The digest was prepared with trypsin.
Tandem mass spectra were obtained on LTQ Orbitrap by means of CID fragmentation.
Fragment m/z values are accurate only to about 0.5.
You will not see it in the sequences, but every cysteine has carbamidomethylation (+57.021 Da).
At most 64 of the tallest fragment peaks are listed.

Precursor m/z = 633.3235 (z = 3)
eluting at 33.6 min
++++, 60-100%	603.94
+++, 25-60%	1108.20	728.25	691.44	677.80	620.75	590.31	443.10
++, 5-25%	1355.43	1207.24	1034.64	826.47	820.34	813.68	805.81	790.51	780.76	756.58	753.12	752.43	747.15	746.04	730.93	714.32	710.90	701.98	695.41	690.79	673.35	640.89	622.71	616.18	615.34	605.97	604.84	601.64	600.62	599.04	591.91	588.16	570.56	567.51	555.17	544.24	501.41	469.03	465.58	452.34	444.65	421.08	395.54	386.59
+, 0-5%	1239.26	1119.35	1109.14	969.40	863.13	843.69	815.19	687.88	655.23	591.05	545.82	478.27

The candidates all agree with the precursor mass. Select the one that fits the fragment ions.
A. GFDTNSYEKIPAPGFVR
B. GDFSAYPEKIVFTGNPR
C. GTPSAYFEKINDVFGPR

B.

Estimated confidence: 99%
Peak identities:
603.94,b11(2+)
728.25,b13(2+)
677.80,b12(2+)
443.10,y4
691.44,y6
1108.20,b10
710.90,y12(2+)
756.58,b14(2+)
555.17,b10(2+)
780.76,y14-H2O(2+)
1207.24,b11
746.04,y13(2+)
640.89,b6
813.68,b15(2+)
544.24,y5
452.34,y8(2+)
395.54,y7(2+)
1109.14,b10 M+1